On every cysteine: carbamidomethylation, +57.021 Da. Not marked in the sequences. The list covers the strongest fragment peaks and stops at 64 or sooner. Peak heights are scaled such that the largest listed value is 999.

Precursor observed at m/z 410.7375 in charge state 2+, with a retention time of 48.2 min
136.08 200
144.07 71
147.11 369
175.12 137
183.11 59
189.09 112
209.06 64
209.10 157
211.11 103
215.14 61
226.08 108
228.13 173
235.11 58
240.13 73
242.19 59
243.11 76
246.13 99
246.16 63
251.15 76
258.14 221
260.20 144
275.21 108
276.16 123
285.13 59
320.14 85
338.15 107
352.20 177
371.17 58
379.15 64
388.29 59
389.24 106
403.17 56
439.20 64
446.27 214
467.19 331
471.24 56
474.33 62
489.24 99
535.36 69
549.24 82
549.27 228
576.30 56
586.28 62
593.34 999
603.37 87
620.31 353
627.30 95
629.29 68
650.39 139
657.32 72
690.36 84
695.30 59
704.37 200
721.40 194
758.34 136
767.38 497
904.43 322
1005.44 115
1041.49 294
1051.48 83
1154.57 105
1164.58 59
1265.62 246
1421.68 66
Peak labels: y1 +R 175.12, y2 +A 246.16, y4 +TV 446.27, y5 +F 593.34, y6 +Q 721.40, b2 +VQ 228.13, y6-NH3 704.37, y6-H2O^2+ 352.20, b2-NH3 211.11
Likeliest peptide: VQFTVAR
Confidence: 0.99
Molecular formula: C37H61N11O10
Calculated mass: 819.4603 Da
Precursor mass error: +0.2 ppm
Backbone bonds with an ion: 5 of 6
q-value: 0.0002
Measured neutral mass: 819.460 Da
Probable co-eluting peptide: INQQLHHFACLEK, charge 4, m/z 410.21; its peaks: y1 147.11, y2 276.16, y3 389.24, y4 549.27, y5 620.31, y6 767.38, y7 904.43, y8 1041.49, y9 1154.57

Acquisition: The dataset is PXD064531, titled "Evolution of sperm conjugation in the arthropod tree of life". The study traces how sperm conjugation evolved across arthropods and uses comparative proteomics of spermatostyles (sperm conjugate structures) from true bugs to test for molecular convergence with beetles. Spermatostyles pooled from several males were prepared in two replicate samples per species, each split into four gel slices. Sample details: organism: Cuerna striata; material: spermatostyles (pooled from several males); extract: SDS-PAGE gel slice, in-gel tryptic digest; fraction: gel slice 3. Protease for the digest: trypsin. The measurements were made on Orbitrap Fusion Lumos.